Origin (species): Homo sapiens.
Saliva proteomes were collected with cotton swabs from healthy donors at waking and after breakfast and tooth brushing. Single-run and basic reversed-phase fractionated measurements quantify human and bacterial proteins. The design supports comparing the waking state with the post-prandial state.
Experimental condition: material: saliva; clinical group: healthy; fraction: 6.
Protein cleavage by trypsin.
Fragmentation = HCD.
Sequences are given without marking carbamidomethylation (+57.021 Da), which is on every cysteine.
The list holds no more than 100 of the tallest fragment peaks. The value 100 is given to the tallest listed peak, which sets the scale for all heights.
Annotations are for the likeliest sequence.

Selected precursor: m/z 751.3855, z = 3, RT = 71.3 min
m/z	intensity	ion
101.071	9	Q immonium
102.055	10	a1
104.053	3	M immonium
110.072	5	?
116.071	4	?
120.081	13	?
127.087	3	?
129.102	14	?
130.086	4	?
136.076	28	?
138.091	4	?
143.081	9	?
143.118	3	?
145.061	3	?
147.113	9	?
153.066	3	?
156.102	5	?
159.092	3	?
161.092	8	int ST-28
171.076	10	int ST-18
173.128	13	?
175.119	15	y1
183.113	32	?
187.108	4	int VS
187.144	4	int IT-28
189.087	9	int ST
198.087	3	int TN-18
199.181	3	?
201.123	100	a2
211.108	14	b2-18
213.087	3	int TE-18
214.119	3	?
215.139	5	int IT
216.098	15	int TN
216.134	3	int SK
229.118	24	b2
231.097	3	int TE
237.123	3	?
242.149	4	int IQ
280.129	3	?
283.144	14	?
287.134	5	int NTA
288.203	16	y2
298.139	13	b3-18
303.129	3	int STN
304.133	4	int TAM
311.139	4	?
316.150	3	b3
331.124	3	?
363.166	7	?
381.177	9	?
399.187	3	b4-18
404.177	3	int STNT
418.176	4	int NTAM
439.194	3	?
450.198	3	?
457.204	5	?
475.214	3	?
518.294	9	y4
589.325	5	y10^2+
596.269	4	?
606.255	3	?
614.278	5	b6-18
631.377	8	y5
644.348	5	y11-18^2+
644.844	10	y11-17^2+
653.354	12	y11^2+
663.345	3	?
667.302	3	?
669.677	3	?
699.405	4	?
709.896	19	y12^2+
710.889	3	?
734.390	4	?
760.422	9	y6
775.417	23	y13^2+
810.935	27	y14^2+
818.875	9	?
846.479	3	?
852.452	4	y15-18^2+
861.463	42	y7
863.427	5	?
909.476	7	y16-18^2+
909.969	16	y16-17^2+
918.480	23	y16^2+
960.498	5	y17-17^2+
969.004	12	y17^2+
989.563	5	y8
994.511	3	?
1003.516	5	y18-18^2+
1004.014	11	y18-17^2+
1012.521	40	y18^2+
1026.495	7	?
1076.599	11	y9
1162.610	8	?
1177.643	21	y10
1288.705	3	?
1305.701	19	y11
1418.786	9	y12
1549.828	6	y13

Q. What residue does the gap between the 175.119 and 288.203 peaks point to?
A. The residue matching the gap of 113.084 is leucine or isoleucine (L/I), residue mass 113.084.

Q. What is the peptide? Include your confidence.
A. EVSTNTAMIQTSKTEITELR
Confidence: firm, 99%

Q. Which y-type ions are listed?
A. y1, y2, y4, y5, y6, y7, y8, y9, y10, y11, y12, y13, y14, y16, y17 and y18.

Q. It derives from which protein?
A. Keratin, type I cytoskeletal 13 (KRT13, P13646), residues 306 to 325.